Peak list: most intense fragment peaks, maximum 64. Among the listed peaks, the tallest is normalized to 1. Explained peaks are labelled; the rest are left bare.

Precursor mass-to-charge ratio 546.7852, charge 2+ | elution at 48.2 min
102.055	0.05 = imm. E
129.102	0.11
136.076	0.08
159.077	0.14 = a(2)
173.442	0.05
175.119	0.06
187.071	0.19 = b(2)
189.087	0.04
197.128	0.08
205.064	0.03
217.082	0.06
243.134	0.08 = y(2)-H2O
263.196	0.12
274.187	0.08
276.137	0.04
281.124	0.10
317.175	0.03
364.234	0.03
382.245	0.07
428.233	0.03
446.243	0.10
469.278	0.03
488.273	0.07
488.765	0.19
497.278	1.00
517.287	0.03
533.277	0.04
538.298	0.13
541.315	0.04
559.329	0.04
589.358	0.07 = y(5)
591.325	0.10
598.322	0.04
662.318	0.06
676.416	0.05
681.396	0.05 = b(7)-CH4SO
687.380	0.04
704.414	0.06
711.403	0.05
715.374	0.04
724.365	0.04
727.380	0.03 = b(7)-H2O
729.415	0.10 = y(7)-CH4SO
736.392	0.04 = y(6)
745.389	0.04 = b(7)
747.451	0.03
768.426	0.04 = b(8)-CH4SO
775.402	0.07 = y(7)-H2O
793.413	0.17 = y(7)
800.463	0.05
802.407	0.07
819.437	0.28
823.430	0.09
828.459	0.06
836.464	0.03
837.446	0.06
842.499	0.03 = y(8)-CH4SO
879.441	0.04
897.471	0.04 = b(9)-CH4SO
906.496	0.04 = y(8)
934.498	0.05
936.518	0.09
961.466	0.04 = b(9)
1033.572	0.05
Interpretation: GELGM[+15.9949]KLSEI, 99%
Modifications: oxidation on M5 | Chemical formula: C46H81N11O17S | Monoisotopic mass: 1091.5533 Da | Intensity explained: 23% | Bond coverage: 6 of 9 | Protein: Tyrosine-protein kinase BAZ1B (BAZ1B, Q9UIG0) | Location: 672-681 | Precursor neutral mass: 1091.556 Da | Order taken from the database: G1-E2, K6-L7, S8-E9
Another precursor seems to contribute: RLASYLDRV, 2+, precursor 546.81. Ions: 274.187 [y(2)], 591.325 [b(5)], 704.414 [b(6)], 819.437 [b(7)], 823.430 [y(7)], 936.518 [y(8)]

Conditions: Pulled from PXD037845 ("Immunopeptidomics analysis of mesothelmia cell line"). The specimen is from Homo sapiens. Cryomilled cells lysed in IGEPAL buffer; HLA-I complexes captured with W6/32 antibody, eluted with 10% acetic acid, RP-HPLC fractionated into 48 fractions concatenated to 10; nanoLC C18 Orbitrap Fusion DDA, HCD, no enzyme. The spectra come from peptides that were not subjected to protease digestion. Spectra from Orbitrap Fusion.